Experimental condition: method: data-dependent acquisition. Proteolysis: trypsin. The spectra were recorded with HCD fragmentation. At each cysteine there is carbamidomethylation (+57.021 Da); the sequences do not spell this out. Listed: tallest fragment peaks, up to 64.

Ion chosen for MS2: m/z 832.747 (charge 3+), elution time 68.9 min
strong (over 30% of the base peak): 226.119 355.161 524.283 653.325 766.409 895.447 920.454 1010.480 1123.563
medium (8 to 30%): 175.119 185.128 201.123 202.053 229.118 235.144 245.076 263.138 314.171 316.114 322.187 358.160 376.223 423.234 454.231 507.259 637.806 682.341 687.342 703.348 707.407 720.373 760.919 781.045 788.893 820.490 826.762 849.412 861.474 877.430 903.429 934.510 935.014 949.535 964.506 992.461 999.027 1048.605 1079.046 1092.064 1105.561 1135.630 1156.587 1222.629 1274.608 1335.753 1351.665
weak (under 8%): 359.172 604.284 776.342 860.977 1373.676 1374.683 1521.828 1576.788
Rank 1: YVLMNVEAPQEVIDELETTFR, almost certain, 99%
Modified residues: none; Molecular formula: C111H174N26O37S; Calculated monoisotopic mass: 2495.2254 Da; Bonds covered: 17 of 20; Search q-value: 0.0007; Measured neutral mass: 2495.219 Da
Peak assignments: 175.119 y1 | 201.123 int. VE-CO | 226.119 int. PQ | 229.118 int. VE | 235.144 a2 | 245.076 int. DE | 263.138 b2 | 322.187 y2 | 355.161 int. PQE | 358.160 int. IDE | 359.172 int. LMN | 376.223 b3 | 423.234 y3 | 454.231 int. PQEV | 507.259 b4 | 524.283 y4 | 604.284 b5-NH3 | 653.325 y5 | 682.341 int. PQEVID | 703.348 b6-NH3 | 720.373 b6 | 766.409 y6 | 788.893 y13^2 | 849.412 b7 | 895.447 y7 | 903.429 b8-NH3 | 920.454 b8 | 992.461 y8-H2O | 1010.480 y8 | 1105.561 y9-H2O | 1123.563 y9 | 1222.629 y10 | 1274.608 b11 | 1351.665 y11 | 1373.676 b12 | 1374.683 b12 iso1 | 1576.788 y13